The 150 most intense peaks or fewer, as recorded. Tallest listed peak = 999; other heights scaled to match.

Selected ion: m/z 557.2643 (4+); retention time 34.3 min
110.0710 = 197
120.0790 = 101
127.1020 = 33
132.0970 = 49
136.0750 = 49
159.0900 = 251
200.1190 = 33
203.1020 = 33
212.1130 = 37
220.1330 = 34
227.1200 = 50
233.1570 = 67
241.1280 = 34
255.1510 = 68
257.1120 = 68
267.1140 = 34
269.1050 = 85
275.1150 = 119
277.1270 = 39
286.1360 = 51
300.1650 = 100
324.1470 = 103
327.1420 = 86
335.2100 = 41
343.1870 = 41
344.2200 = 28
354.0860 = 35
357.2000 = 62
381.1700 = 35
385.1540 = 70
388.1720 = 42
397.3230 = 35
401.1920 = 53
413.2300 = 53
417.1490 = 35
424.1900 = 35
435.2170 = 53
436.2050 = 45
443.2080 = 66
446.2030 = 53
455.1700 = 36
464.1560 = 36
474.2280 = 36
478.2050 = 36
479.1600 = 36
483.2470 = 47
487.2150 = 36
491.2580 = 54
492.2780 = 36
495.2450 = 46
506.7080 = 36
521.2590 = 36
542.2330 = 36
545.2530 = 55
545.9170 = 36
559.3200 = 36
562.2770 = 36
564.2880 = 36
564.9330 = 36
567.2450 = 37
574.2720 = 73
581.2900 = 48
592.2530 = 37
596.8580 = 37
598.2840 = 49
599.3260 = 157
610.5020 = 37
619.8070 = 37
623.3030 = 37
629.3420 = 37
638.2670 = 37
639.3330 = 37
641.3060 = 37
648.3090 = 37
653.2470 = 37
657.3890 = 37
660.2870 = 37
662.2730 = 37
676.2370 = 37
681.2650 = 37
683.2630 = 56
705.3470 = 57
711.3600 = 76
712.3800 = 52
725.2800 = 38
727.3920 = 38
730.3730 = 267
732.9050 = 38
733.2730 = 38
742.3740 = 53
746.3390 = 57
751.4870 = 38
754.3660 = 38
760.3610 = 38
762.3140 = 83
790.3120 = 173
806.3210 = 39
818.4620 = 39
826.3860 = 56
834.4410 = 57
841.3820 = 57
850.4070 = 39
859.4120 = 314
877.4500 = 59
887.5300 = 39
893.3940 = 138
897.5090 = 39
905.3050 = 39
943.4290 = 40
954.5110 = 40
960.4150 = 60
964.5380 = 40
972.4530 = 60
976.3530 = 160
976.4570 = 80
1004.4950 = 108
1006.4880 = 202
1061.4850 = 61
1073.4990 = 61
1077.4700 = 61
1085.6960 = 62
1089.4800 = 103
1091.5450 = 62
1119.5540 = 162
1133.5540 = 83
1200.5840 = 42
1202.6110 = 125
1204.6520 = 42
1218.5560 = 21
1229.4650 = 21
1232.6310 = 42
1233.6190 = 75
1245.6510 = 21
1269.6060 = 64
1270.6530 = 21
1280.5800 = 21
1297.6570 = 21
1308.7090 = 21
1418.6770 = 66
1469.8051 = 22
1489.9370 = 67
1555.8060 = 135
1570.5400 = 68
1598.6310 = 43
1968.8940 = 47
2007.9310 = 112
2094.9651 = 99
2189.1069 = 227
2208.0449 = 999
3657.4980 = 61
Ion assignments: 132.0970 (y(1)); 599.3260 (y(5)); 300.1650 (y(5)(2+)); 730.3730 (y(6)); 859.4120 (y(7)); 1006.4880 (y(8)); 1119.5540 (y(9)); 1232.6310 (y(10)); 1418.6770 (y(11)); 1555.8060 (y(12)); 564.9330 (y(13)(3+)); 2007.9310 (b(15)); 1004.4950 (b(15)(2+)); 2094.9651 (b(16)); 712.3800 (y(6)-H2O); 841.3820 (y(7)-H2O); 495.2450 (y(8)-NH3(2+)); 385.1540 (b(3)-H2O); 653.2470 (b(5)-H2O); 327.1420 (b(5)-H2O(2+)); 790.3120 (b(6)-H2O); 976.3530 (b(7)-H2O); 1089.4800 (b(8)-H2O); 545.2530 (b(8)-H2O(2+)); 592.2530 (internal-WMHH); 110.0710 (H immonium); 120.0790 (F immonium); 159.0900 (W immonium)
Best candidate: ESWMHHWLLFEMSRHSL
Probability correct: 0.99
Runners-up: none in contention
Mods: none
Theoretical neutral mass: 2225.0299 Da
Error: -0.8 ppm
Intensity explained: 32%
Backbone bonds with an ion: 11 of 16
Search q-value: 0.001
Source protein: HLA class II histocompatibility antigen gamma chain (CD74, P04233)
Taxon: Homo sapiens

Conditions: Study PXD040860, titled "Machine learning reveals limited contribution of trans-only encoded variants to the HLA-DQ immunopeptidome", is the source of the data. Sampled organism(s): Homo sapiens. Recorded for this sample: run type: fraction series; strain: IHW09013; material: HLA-homozygous B lymphoblastoid cells; medium: RPMI with 15% fetal bovine serum and sodium pyruvate; extract: HLA-DQ-bound peptides (SPVL3 antibody affinity eluate); fraction: RP-HPLC fraction 26. Enzyme field: none; sample not digested. Measured on TripleTOF 5600.